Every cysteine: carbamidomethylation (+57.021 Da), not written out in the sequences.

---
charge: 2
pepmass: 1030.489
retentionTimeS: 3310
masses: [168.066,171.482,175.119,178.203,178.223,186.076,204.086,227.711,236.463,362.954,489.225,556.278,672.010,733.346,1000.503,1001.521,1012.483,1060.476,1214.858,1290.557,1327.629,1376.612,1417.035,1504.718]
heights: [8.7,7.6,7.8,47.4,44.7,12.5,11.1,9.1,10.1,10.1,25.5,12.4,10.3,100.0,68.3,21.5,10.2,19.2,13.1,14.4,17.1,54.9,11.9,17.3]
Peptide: LAENQKSCEPAVPFPCGR
Conf.: fairly confident, 90%
Modifications: only the fixed ones
Chemical formula: C87H138N26O28S2
Theoretical neutral mass: 2058.9615 Da
Measured neutral mass: 2058.963 Da
Labelled peaks:
  175.12 y1
  489.23 y4
  556.28 b5
  733.35 y6
  1000.50 y9
  1060.48 b9
  1327.63 b12
  1376.61 y12
  1504.72 y13

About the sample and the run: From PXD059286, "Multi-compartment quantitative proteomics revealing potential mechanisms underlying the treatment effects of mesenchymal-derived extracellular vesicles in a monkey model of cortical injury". The sample was sourced from Macaca mulatta. Conditions of this sample: material: depleted plasma; health: cortical injury of primary motor cortex; time: 14 days after injury (before second infusion). enzyme=trypsin. MS2 spectra: HCD, acquired on Orbitrap Fusion Lumos.